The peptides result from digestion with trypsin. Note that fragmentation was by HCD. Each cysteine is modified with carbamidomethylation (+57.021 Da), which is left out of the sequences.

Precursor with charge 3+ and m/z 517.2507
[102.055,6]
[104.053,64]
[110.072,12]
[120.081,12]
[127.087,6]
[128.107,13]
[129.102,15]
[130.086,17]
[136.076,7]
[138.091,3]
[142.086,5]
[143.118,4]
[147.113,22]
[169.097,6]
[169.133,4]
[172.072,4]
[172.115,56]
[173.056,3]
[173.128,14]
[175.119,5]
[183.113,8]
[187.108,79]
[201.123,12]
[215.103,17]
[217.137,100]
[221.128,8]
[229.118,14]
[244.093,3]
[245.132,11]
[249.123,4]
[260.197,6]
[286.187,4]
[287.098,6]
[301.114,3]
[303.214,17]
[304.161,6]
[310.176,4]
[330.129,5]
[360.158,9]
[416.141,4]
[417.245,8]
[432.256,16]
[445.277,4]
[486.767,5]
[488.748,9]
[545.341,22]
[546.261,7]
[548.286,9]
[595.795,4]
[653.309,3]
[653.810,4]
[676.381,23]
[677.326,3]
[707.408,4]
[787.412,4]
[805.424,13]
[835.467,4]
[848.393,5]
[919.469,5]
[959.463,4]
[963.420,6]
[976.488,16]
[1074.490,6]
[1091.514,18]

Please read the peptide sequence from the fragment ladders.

At charge 3+, a precursor m/z of 517.2507 gives a neutral mass of 1548.730 Da.

Series: y; read from: C-terminus; start: water plus a proton (19.018):
y1 147.113: +128.095 = K
y2 303.214: +156.101 = R
y3 432.256: +129.042 = E
y4 545.341: +113.085 = L/I
y5 676.381: +131.040 = M
y6 805.424: +129.043 = E
y7 919.469: +114.045 = N
y8 976.488: +57.019 = G
y9 1091.514: +115.026 = D
The gap from the last y ion to the whole peptide (MH+) is 458.22, which corresponds to a gap of unknown composition

The b ions, taken from the N-terminus, build up from a proton (1.007):
b2 245.132: +244.125 = a gap that could be F + P, or L/I + M
b3 360.158: +115.026 = D

Across the two ladders, b 360.158 to the complement of y 1091.514: 99.07 = V

Result: [244.125]DVDGNEMLERK, incomplete where a mass is shown. Read L as L or I.

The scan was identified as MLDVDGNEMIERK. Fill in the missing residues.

244.125 Da is ML, whose residues add up to 244.125.
Total: 1548.728 Da calculated, 1548.730 Da from the precursor.

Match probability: 99%
Assigned peaks: {"imm. E": 102.055, "imm. M": 104.053, "y1-H2O": 129.102, "y1-NH3": 130.086, "y1": 147.113, "GN internal": 172.072, "DG internal": 173.056, "DV-CO internal": 187.108, "LD-CO internal": 201.123, "DV internal": 215.103, "a2": 217.137, "LD internal": 229.118, "NE internal": 244.093, "b2": 245.132, "y2-NH3": 286.187, "DGN internal": 287.098, "GNE internal": 301.114, "y2": 303.214, "DVD internal": 330.129, "b3": 360.158, "DGNE internal": 416.141, "y3": 432.256, "y8 2+": 488.748, "y4": 545.341, "y9 2+": 546.261, "y10 2+": 595.795, "y11 2+": 653.309, "y11 2+ 13C": 653.810, "y5": 676.381, "y6-H2O": 787.412, "y6": 805.424, "y7": 919.469, "y8-NH3": 959.463, "y8": 976.488, "y9-NH3": 1074.490, "y9": 1091.514}